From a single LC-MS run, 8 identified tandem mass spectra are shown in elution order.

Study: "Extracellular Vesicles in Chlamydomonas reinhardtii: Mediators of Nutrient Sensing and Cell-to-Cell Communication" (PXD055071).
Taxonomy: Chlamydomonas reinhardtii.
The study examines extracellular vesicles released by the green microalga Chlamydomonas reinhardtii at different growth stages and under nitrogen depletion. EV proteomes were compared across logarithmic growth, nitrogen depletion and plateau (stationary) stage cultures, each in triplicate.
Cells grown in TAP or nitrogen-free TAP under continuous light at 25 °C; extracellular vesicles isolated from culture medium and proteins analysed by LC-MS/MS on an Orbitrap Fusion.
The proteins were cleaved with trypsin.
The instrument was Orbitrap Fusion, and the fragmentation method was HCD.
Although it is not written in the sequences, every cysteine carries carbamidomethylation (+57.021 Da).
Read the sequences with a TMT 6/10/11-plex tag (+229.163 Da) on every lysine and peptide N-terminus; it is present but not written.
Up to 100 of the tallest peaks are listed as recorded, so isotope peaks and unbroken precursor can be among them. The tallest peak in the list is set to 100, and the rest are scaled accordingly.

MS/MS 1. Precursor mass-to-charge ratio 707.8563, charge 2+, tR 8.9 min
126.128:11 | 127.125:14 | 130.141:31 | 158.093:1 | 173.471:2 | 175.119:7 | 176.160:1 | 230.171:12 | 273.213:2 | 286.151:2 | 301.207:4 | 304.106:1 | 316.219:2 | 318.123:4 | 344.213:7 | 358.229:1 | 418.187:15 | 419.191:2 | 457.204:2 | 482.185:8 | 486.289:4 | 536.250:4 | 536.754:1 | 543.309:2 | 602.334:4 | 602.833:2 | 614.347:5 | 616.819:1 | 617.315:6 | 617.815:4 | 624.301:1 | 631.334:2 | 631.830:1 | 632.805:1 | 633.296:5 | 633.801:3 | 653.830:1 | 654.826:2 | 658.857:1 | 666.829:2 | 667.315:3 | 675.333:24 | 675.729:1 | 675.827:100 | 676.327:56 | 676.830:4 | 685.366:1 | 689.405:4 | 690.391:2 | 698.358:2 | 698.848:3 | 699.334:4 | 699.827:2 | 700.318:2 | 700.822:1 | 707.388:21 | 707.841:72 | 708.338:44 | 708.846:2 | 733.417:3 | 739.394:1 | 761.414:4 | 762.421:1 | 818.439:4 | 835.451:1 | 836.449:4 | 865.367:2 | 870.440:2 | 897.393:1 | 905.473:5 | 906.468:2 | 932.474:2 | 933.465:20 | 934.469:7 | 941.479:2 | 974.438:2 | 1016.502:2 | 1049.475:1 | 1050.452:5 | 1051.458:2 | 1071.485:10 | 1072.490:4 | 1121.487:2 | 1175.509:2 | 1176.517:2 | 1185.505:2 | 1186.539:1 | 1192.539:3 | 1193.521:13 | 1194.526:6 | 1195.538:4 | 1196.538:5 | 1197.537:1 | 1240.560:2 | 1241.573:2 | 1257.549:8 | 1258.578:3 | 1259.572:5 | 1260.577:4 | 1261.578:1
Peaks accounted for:
175.12 y1 +R
974.44 y9
1071.49 y10 +P
536.25 y10²⁺
344.21 b1 +N
739.39 b5
870.44 b6 +M
941.48 b7 +A
158.09 y1-NH3
457.20 y4-NH3
316.22 a1
698.85 precursor-H2O²⁺
699.33 precursor-NH3²⁺
230.17 intact tag
126.13 reporter ion
127.13 reporter ion
130.14 reporter ion
536.75 y10²⁺ 13C
1072.49 y10 13C
Leading candidate: NPPSNMAPSDR
ID confidence: strong, 90%
Other candidates: none in contention
Calculated mass: 1413.6874 Da
Organism: Chlamydomonas reinhardtii
Order not fixed by the main ion series: P3-N5, P8-D10
Looks chimeric with: AGQGAFGNM(+15.99)CR (2+, m/z 707.33): b2 358.23, y3 482.19, b3 486.29, b4 543.31, b5 614.35, b6 761.41, b7 818.44, b8 932.47

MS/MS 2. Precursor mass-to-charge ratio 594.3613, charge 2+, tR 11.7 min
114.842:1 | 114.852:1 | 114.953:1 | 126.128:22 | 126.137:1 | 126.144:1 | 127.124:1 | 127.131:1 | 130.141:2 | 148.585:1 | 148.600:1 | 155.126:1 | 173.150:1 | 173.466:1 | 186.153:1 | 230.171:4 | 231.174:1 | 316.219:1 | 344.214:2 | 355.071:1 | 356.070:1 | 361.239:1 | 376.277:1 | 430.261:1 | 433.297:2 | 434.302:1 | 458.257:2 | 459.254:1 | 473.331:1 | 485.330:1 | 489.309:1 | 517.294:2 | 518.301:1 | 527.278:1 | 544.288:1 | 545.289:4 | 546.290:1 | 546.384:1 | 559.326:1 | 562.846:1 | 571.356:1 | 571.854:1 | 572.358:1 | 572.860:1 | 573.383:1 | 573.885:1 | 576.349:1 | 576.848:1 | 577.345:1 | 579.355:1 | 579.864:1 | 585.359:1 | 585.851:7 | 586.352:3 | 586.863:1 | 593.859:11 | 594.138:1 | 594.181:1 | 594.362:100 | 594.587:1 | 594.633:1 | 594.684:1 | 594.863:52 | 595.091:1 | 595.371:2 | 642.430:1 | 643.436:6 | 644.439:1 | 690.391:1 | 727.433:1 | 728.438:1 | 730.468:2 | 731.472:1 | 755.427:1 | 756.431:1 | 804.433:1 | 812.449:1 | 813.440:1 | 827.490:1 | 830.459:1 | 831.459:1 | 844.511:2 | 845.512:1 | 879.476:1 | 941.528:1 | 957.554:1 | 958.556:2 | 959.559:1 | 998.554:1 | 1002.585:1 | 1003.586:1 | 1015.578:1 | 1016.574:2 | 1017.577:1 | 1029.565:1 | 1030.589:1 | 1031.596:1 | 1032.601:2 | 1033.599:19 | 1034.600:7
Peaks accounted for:
376.28 y1 +K
433.30 y2 +G
546.38 y3 +L
643.44 y4 +P
730.47 y5 +S
844.51 y6 +N
344.21 b1 +N
458.26 b2 +N
545.29 b3 +S
755.43 b5 +PL
812.45 b6 +G
827.49 y6-NH3
527.28 b3-H2O
316.22 a1
430.26 a2
517.29 a3
727.43 a5
585.36 precursor-H2O²⁺
585.85 precursor-NH3²⁺
594.36 precursor²⁺
230.17 intact tag
126.13 reporter ion
127.12 reporter ion
127.13 reporter ion
130.14 reporter ion
231.17 intact tag 13C
434.30 y2 13C
518.30 a3 13C
546.29 b3 13C
586.35 precursor-NH3²⁺ 13C
644.44 y4 13C
728.44 a5 13C
731.47 y5 13C
756.43 b5 13C
845.51 y6 13C
Leading candidate: NNSPLGK
ID confidence: very strong, 99%
Other candidates: none in contention
Calculated mass: 1186.7076 Da
Order not fixed by the main ion series: none

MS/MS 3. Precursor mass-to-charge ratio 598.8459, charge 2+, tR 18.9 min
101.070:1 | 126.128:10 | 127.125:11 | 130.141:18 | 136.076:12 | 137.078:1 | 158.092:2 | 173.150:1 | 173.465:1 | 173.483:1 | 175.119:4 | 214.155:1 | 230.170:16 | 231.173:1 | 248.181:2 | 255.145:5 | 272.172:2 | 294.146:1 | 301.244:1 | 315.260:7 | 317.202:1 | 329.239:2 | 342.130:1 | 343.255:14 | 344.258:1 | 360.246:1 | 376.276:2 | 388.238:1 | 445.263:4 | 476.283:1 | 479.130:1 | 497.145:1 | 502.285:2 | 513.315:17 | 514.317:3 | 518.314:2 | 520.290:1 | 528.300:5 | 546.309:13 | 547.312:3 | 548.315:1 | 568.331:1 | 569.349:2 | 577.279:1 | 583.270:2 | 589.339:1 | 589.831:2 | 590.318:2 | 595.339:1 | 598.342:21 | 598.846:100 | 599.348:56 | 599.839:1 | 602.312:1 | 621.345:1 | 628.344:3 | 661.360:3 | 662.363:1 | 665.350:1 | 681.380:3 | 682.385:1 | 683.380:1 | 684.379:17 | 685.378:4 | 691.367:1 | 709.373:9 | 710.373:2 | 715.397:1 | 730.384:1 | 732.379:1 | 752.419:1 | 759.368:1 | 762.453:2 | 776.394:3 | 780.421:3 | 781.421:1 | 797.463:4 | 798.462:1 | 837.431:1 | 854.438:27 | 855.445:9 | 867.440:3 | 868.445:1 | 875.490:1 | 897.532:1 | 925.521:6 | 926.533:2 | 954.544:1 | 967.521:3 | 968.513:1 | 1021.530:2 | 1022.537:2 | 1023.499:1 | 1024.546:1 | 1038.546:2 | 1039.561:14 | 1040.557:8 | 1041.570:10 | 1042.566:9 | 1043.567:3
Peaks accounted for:
175.12 y1 +R
272.17 y2 +P
513.32 y4 +LQ
628.34 y5 +D
854.44 y7 +PE
343.26 b1 +L
569.35 b3 +PE
684.38 b4 +D
797.46 b5 +L
925.52 b6 +Q
158.09 y1-NH3
255.15 y2-NH3
315.26 a1
897.53 a6
598.85 precursor²⁺
342.13 int PED
583.27 int PEDLQ
101.07 immonium Q
230.17 intact tag
126.13 reporter ion
127.13 reporter ion
130.14 reporter ion
231.17 intact tag 13C
344.26 b1 13C
514.32 y4 13C
599.35 precursor²⁺ 13C
685.38 b4 13C
798.46 b5 13C
855.45 y7 13C
Leading candidate: LPEDLQPR
ID confidence: strong, 95%
Other candidates: none in contention
Calculated mass: 1195.6764 Da
Organism: Chlamydomonas reinhardtii
Order not fixed by the main ion series: P2-E3

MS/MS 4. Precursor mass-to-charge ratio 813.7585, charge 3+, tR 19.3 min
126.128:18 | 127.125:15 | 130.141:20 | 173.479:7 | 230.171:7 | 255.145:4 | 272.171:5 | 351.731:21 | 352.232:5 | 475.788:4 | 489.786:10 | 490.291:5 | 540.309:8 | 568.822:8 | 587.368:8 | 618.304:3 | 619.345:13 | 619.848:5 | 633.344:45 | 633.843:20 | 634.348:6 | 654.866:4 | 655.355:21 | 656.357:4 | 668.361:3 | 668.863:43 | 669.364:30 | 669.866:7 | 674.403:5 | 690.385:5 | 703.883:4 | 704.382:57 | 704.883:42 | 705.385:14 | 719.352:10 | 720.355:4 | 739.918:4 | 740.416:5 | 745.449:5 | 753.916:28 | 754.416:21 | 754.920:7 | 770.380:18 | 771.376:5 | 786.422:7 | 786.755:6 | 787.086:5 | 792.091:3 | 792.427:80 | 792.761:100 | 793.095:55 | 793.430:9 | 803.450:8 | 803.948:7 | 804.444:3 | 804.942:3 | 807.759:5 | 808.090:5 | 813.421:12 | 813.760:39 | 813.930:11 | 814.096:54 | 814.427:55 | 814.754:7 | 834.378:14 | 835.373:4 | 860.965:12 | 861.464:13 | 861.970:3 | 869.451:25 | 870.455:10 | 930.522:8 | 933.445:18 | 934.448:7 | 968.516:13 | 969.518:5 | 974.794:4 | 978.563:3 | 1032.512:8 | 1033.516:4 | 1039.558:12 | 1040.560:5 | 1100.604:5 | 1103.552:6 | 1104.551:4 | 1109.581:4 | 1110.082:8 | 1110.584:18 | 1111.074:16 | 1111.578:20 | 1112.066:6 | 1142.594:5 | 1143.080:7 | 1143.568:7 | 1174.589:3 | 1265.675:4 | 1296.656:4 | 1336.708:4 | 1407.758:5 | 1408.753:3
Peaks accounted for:
272.17 y2 +PR
618.30 y6
719.35 y7 +T
834.38 y8 +D
933.45 y9 +V
1032.51 y10 +V
1103.55 y11 +A
1174.59 y12 +A
351.73 b2²⁺ +KD
978.56 b4 +FE
489.79 b4²⁺
540.31 b5²⁺ +T
568.82 b6²⁺ +G
1265.68 b7 +E
633.34 b7²⁺
1336.71 b8 +A
668.86 b8²⁺
1407.76 b9 +A
704.38 b9²⁺
753.92 b10²⁺ +V
803.45 b11²⁺ +V
860.97 b12²⁺ +D
255.15 y2-NH3
655.36 y7-CH4SO
770.38 y8-CH4SO
869.45 y9-CH4SO
968.52 y10-CH4SO
1039.56 y11-CH4SO
1110.58 y12-CH4SO
1296.66 y14-CH4SO
792.43 precursor-CH4SO³⁺
807.76 precursor-H2O³⁺
813.76 precursor³⁺
230.17 intact tag
126.13 reporter ion
127.13 reporter ion
130.14 reporter ion
352.23 b2²⁺ 13C
490.29 b4²⁺ 13C
633.84 b7²⁺ 13C
634.35 b7²⁺ 13C2
656.36 y7-CH4SO 13C
669.36 b8²⁺ 13C
669.87 b8²⁺ 13C2
704.88 b9²⁺ 13C
705.39 b9²⁺ 13C2
720.36 y7 13C
754.42 b10²⁺ 13C
754.92 b10²⁺ 13C2
792.76 precursor-CH4SO³⁺ 13C
793.10 precursor-CH4SO³⁺ 13C2
793.43 precursor-CH4SO³⁺ 13C3
803.95 b11²⁺ 13C
804.44 b11²⁺ 13C2
804.94 b11²⁺ 13C3
808.09 precursor-H2O³⁺ 13C
814.10 precursor³⁺ 13C
814.43 precursor³⁺ 13C2
814.75 precursor³⁺ 13C3
861.46 b12²⁺ 13C
861.97 b12²⁺ 13C2
870.46 y9-CH4SO 13C
934.45 y9 13C
969.52 y10-CH4SO 13C
1033.52 y10 13C
1040.56 y11-CH4SO 13C
1104.55 y11 13C
1111.58 y12-CH4SO 13C
1408.75 b9 13C
Leading candidate: KDFETGEAAVVDTGM(+15.99)AAPR
ID confidence: very strong, 99%
Other candidates: none in contention
Calculated mass: 2438.2517 Da
Organism: Chlamydomonas reinhardtii
Order not fixed by the main ion series: K1-D2, F3-E4, G14-A17, P18-R19

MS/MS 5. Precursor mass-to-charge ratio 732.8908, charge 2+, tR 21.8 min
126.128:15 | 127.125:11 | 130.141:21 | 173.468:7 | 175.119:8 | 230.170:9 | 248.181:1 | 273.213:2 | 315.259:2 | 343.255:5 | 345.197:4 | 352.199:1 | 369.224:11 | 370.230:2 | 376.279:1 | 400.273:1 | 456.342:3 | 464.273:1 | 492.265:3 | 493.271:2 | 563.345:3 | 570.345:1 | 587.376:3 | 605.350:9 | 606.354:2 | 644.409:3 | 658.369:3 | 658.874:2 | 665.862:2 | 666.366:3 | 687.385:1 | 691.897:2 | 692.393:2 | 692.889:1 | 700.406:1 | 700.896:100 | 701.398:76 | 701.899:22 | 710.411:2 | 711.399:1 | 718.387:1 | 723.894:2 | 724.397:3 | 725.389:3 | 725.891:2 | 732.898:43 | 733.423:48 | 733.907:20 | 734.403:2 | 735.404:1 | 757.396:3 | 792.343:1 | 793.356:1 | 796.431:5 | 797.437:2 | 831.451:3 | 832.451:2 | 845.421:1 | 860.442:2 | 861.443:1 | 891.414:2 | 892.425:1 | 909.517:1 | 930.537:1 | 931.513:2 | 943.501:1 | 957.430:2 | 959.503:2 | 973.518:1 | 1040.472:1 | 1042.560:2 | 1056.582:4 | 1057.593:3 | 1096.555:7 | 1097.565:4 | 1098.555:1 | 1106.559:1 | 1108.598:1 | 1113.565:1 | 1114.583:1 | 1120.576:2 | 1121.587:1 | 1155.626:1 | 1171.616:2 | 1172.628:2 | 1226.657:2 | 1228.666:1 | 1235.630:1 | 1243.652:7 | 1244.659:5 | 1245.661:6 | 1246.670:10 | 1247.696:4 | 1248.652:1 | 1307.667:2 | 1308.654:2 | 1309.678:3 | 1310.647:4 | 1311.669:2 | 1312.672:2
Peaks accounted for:
175.12 y1 +R
860.44 y7
973.52 y8 +L
1120.58 y9 +F
345.20 b1 +D
492.27 b2 +F
605.35 b3 +L
831.45 b5 +PE
959.50 b6 +Q
1106.56 b7 +M(+15.99)
796.43 y7-CH4SO
909.52 y8-CH4SO
1056.58 y9-CH4SO
1226.66 b9-CH4SO
464.27 a2
931.51 a6
700.90 precursor-CH4SO²⁺
723.89 precursor-H2O²⁺
230.17 intact tag
126.13 reporter ion
127.13 reporter ion
130.14 reporter ion
493.27 b2 13C
606.35 b3 13C
701.40 precursor-CH4SO²⁺ 13C
701.90 precursor-CH4SO²⁺ 13C2
724.40 precursor-H2O²⁺ 13C
797.44 y7-CH4SO 13C
832.45 b5 13C
861.44 y7 13C
1057.59 y9-CH4SO 13C
1121.59 y9 13C
Leading candidate: DFLPEQM(+15.99)AIR
ID confidence: strong, 90%
Other candidates: none in contention
Calculated mass: 1463.7645 Da
Organism: Chlamydomonas reinhardtii
Order not fixed by the main ion series: P4-E5, A8-I9

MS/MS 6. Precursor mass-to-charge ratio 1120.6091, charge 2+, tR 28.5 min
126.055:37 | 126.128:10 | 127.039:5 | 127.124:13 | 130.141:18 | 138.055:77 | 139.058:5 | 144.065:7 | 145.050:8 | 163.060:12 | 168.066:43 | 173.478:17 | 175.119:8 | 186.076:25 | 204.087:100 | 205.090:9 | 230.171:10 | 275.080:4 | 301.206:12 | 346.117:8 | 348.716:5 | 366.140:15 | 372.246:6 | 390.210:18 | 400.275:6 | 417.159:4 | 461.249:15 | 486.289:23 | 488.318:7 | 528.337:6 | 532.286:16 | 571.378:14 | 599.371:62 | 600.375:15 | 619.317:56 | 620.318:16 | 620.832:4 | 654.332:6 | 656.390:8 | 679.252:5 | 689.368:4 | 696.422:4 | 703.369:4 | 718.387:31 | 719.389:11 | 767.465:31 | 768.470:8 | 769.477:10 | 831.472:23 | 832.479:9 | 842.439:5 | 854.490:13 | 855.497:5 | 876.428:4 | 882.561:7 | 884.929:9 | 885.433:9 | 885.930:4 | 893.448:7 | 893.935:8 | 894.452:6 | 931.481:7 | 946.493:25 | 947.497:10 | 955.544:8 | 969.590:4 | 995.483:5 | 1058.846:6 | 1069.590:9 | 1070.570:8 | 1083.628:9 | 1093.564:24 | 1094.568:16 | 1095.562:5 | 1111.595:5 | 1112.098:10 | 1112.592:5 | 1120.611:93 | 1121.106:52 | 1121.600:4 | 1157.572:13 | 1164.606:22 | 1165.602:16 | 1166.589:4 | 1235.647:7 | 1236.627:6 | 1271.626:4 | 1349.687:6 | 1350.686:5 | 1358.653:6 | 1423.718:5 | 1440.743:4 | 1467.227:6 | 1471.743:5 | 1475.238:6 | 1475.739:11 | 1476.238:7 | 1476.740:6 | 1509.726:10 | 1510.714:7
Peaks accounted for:
175.12 y1 +R
488.32 y4 +TVL
931.48 y9
1157.57 y11 +PE
1271.63 y12 +N
1358.65 y13 +S
1471.74 y14 +L
301.21 b1 +A
400.28 b2 +V
528.34 b3 +Q
656.39 b4 +Q
769.48 b5 +L
882.56 b6 +L
969.59 b7 +S
1083.63 b8 +N
842.44 y8-H2O
1111.60 precursor-H2O²⁺
1112.10 precursor-NH3²⁺
1120.61 precursor²⁺
230.17 intact tag
126.13 reporter ion
127.12 reporter ion
130.14 reporter ion
1112.59 precursor-NH3²⁺ 13C
1121.11 precursor²⁺ 13C
1121.60 precursor²⁺ 13C2
Leading candidate: AVQQLLSNPEAGAEDTVLR
ID confidence: strong, 90%
Other candidates: none in contention
Calculated mass: 2239.2011 Da
Organism: Chlamydomonas reinhardtii
Order not fixed by the main ion series: P9-E10, A11-D15, T16-L18

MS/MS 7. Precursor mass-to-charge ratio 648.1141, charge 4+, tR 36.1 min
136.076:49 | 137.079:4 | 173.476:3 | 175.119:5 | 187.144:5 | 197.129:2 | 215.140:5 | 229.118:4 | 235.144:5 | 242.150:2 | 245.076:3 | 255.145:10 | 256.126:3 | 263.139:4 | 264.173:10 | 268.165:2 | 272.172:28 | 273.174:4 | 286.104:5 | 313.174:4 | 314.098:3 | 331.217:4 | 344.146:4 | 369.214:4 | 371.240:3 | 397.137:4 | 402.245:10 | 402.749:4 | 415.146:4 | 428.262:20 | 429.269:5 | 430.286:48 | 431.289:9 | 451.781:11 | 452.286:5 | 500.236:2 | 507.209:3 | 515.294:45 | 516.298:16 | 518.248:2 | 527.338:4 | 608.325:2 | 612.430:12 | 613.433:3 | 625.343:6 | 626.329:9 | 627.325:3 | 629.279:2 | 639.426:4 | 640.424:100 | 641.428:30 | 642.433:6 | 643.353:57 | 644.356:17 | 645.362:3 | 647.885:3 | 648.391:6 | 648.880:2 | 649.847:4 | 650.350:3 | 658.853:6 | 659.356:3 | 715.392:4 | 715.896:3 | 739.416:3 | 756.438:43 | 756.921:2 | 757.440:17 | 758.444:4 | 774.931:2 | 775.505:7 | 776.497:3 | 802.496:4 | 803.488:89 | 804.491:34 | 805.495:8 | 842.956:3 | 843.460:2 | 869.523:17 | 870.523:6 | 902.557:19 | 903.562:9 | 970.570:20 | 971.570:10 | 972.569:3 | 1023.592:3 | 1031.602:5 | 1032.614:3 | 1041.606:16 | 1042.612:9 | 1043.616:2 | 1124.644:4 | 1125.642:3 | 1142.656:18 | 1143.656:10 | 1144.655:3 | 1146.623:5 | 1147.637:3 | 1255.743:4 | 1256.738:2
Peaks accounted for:
175.12 y1 +R
272.17 y2 +P
371.24 y3 +V
428.26 y4 +G
515.29 y5 +S
643.35 y6 +Q
756.44 y7 +L
869.52 y8 +L
970.57 y9 +T
1041.61 y10 +A
1142.66 y11 +T
1255.74 y12 +L
331.22 b1 +T
430.29 b2 +V
527.34 b3 +P
640.42 b4 +I
803.49 b5 +Y
902.56 b6 +V
1031.60 b7 +E
1146.62 b8 +D
255.15 y2-NH3
625.34 y6-H2O
626.33 y6-NH3
313.17 y6-H2O²⁺
739.42 y7-NH3
1023.59 y10-H2O
1124.64 y11-H2O
612.43 a4
187.14 int TL-CO
197.13 int VP
215.14 int TL
229.12 int VE
235.14 int YV-CO
242.15 int LQ
245.08 int ED
263.14 int YV
344.15 int VED
507.21 int YVED
136.08 immonium Y
137.08 immonium Y 13C
273.17 y2 13C
429.27 y4 13C
431.29 b2 13C
516.30 y5 13C
613.43 a4 13C
641.43 b4 13C
642.43 b4 13C2
644.36 y6 13C
645.36 y6 13C2
757.44 y7 13C
758.44 y7 13C2
804.49 b5 13C
805.50 b5 13C2
870.52 y8 13C
903.56 b6 13C
971.57 y9 13C
972.57 y9 13C2
1032.61 b7 13C
1042.61 y10 13C
1043.62 y10 13C2
1125.64 y11-H2O 13C
1143.66 y11 13C
1144.66 y11 13C2
1256.74 y12 13C
Leading candidate: TVPIYVEDSTLTATLLQSGVPR
ID confidence: very strong, 99%
Other candidates: none in contention
Calculated mass: 2588.4264 Da
Organism: Chlamydomonas reinhardtii
Order not fixed by the main ion series: S9-T10

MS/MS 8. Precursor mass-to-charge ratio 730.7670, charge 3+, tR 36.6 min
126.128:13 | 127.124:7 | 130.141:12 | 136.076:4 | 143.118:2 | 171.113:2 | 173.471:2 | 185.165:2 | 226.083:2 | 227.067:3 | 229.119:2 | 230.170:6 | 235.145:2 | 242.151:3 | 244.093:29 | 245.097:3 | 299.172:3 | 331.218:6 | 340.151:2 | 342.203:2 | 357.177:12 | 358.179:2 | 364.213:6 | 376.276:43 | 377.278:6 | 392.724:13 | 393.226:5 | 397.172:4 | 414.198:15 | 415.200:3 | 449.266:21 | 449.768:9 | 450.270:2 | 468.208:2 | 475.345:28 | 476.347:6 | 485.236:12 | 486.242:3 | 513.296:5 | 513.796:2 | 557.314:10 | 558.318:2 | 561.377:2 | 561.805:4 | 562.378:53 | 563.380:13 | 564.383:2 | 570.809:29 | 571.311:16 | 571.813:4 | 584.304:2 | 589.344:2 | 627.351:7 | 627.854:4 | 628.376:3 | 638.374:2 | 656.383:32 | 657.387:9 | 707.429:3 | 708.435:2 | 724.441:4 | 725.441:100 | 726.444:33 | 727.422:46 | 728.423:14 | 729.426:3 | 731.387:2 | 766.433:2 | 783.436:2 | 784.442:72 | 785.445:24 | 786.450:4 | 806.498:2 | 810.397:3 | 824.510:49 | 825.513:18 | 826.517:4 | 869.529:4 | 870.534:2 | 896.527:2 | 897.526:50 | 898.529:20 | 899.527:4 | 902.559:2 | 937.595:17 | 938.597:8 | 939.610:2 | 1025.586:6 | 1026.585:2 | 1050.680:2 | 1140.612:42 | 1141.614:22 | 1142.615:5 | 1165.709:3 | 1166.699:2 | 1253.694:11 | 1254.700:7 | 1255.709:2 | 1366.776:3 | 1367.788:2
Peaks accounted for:
376.28 y1 +K
475.35 y2 +V
562.38 y3 +S
725.44 y4 +Y
824.51 y5 +V
937.60 y6 +L
1050.68 y7 +L
1165.71 y8 +D
331.22 b1 +T
557.31 b3 +PE
656.38 b4 +V
727.42 b5 +A
784.44 b6 +G
897.53 b7 +L
1025.59 b8 +Q
1140.61 b9 +D
1253.69 b10 +L
1366.78 b11 +L
707.43 y4-H2O
806.50 y5-H2O
638.37 b4-H2O
766.43 b6-H2O
869.53 a7
143.12 int VA-CO
171.11 int VA
229.12 int EV
242.15 int LQ
244.09 int QD
299.17 int GLQ
342.20 int DLL
357.18 int LQD
414.20 int GLQD
136.08 immonium Y
230.17 intact tag
126.13 reporter ion
127.12 reporter ion
130.14 reporter ion
245.10 int QD 13C
358.18 int LQD 13C
377.28 y1 13C
415.20 int GLQD 13C
476.35 y2 13C
558.32 b3 13C
563.38 y3 13C
564.38 y3 13C2
657.39 b4 13C
708.44 y4-H2O 13C
726.44 y4 13C
728.42 b5 13C
729.43 b5 13C2
785.45 b6 13C
786.45 b6 13C2
825.51 y5 13C
826.52 y5 13C2
870.53 a7 13C
898.53 b7 13C
899.53 b7 13C2
938.60 y6 13C
1026.59 b8 13C
1141.61 b9 13C
1142.62 b9 13C2
1254.70 b10 13C
1255.71 b10 13C2
1367.79 b11 13C
Leading candidate: TPEVAGLQDLLVYSVK
ID confidence: very strong, 99%
Other candidates: none in contention
Calculated mass: 2189.2713 Da
Order not fixed by the main ion series: P2-E3